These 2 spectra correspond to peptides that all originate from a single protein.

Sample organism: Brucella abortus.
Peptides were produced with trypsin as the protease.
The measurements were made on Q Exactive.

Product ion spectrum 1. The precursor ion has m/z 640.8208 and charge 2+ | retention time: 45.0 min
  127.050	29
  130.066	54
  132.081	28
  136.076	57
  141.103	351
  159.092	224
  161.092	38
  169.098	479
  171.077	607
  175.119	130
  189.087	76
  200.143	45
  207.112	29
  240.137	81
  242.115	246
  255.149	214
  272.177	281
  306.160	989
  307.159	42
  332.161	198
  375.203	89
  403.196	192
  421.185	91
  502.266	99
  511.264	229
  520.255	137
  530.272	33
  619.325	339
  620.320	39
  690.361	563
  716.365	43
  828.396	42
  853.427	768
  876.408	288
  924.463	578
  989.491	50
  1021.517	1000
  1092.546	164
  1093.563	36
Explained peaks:
ion	m/z
imm(Y)	136.076
int. AP-28	141.103
a2	161.092
int. AP	169.098
b2-18	171.077
y1	175.119
b2	189.087
int. APA	240.137
b3-18	242.115
y2	306.160
int. PAY	332.161
int. APAY	403.196
y3	421.185
int. PAYAV	502.266
y9^2	511.264
y4	520.255
y5	619.325
y6	690.361
y7	853.427
y8	924.463
y9	1021.517
y10	1092.546
Candidates: {"TSAPAYAVVDMR": "99%"}

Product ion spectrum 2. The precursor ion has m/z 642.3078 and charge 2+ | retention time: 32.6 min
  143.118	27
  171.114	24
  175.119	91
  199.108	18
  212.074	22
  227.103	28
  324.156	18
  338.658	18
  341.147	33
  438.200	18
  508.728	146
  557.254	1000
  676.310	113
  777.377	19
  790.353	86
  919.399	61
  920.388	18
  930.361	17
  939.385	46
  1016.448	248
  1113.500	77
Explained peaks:
ion	m/z
a2	143.118
b2	171.114
y1	175.119
int. PE-28	199.108
int. PE	227.103
int. PPE	324.156
y6^2	338.658
int. PEN	341.147
int. PPEN	438.200
y9^2	508.728
y10^2	557.254
y6	676.310
y7	790.353
y8	919.399
y9	1016.448
y10	1113.500
Candidates: {"VAPPENPMSADR": "99%"}

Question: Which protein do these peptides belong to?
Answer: DNA-binding response regulator (BruAb1_0134, Q57FN7).

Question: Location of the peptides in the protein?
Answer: TSAPAYAVVDMR (57-68), VAPPENPMSADR (135-146).

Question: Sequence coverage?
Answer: Sequence coverage: 24/187 residues, 13%.